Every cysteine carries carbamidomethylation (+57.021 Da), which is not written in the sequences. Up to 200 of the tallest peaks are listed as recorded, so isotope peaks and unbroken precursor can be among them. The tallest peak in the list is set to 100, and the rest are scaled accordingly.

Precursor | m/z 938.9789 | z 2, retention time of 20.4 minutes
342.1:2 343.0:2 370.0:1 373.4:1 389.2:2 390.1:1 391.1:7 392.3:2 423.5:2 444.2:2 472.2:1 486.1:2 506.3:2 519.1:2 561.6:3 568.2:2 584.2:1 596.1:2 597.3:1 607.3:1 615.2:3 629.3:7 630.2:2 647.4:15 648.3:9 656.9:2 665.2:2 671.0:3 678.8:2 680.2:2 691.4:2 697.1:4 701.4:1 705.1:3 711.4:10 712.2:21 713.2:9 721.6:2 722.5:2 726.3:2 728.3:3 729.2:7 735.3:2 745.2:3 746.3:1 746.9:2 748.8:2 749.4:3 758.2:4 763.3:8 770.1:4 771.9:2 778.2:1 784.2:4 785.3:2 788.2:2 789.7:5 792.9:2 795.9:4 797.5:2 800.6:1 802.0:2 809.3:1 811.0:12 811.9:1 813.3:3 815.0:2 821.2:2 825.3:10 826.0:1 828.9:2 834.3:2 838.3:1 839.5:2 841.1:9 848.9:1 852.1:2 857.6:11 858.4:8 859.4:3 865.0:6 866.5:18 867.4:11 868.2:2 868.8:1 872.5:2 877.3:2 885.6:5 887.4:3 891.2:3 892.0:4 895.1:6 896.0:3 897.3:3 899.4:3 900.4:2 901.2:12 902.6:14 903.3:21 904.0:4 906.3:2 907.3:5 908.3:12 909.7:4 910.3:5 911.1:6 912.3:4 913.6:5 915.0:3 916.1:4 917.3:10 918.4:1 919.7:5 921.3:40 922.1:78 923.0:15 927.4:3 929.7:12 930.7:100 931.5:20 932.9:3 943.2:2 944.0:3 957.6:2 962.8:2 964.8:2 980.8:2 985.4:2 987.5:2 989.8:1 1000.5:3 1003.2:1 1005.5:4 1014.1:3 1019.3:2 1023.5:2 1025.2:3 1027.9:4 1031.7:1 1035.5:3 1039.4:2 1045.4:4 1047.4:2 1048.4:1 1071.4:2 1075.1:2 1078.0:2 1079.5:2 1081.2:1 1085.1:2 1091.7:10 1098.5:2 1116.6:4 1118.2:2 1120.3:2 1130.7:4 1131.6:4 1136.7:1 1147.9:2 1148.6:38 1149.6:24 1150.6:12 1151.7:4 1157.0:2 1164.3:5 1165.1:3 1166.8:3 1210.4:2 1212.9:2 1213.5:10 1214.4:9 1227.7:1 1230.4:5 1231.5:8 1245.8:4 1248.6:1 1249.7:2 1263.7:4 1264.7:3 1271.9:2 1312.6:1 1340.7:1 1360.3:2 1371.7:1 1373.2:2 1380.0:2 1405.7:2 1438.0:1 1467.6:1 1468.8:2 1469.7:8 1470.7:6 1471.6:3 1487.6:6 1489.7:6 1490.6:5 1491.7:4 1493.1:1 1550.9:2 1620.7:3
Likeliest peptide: QKMPEDGLSEDKKPFK, very high
Mods: none; Monoisotopic mass: 1875.9400 Da; Mass error: +1.7 ppm; Share of listed intensity explained: 22%; Cleavages seen: 8 of 15; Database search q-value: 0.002; Taxon: Mus musculus; Neutral mass: 1875.943 Da; Order not shown by the fragments: Q1-K2, P4-E5, S9-D11, P14-K16
Fragment annotation:
mz,ion
1148.6,y10
1149.6,y10 M+1
712.2,b6-17
647.4,y5
811.0,y14^2
711.4,b6-18
1091.7,y9
1213.5,b11-17
1214.4,b11-17 M+1
713.2,b6-17 M+1
1469.7,b13-17
391.1,y3
729.2,b6
1470.7,b13-17 M+1
1489.7,y13
1490.6,y13 M+1
1230.4,b11
1130.7,y10-18
1263.7,y11
1264.7,y11 M+1
1620.7,y14
899.4,b8
392.3,y3 M+1
1098.5,b10-17
900.4,b8 M+1

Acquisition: The sample was prepared from Mus musculus. Recorded for this sample: material: pulmonary artery smooth muscle cells; treatment: hypoxia. Cleavage enzyme: trypsin. Mass spectrometer: Orbitrap Fusion ETD. Low-resolution MS/MS; allow 0.5 m/z on fragment masses.